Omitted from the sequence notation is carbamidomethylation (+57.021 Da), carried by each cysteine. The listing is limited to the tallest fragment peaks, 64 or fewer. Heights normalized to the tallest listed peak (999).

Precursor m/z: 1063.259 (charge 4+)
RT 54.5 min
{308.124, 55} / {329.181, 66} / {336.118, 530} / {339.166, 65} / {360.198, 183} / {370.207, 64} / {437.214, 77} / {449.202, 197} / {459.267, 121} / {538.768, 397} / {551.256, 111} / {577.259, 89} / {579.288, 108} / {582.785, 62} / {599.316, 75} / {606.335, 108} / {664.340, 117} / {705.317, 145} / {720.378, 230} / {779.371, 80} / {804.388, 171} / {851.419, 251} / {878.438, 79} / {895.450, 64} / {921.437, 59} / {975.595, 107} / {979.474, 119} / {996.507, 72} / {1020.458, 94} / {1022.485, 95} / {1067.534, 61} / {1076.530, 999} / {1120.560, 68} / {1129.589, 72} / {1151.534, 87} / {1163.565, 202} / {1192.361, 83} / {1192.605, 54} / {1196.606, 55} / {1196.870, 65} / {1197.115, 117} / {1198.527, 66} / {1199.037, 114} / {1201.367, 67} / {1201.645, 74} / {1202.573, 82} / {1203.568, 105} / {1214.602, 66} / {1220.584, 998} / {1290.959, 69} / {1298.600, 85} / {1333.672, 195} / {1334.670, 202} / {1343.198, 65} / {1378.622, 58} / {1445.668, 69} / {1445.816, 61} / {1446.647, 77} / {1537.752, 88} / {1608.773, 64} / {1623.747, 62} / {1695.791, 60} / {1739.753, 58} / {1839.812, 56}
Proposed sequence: DGYIQQVDTPTNLYERPCNMFVAGFIGSPQMNFVNAR
Estimated confidence: 0.90
Runners-up: -
Modifications: only the fixed ones; Monoisotopic mass: 4248.9820 Da; Cleavages seen: 18 of 36; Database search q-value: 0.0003; Organism: Acetivibrio thermocellus
Ion assignments: 360.198 y3 | 459.267 y4 | 606.335 y5 | 720.378 y6 | 851.419 y7 | 979.474 y8 | 1076.530 y9 | 538.768 y9^2 | 1163.565 y10 | 1220.584 y11 | 1333.672 y12 | 1537.752 y14 | 336.118 b3 | 449.202 b4 | 577.259 b5 | 705.317 b6 | 804.388 b7 | 1020.458 b9 | 1198.527 b20^2 | 1202.573 y11-18 | 1203.568 y11-17 | 308.124 a3 | 329.181 internal TNL | 370.207 internal IQQ | 1199.037 b20^2 M+1 | 1334.670 y12 M+1

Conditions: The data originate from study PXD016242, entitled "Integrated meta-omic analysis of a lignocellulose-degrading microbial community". Cleaved with trypsin. Setup: Q Exactive, HCD.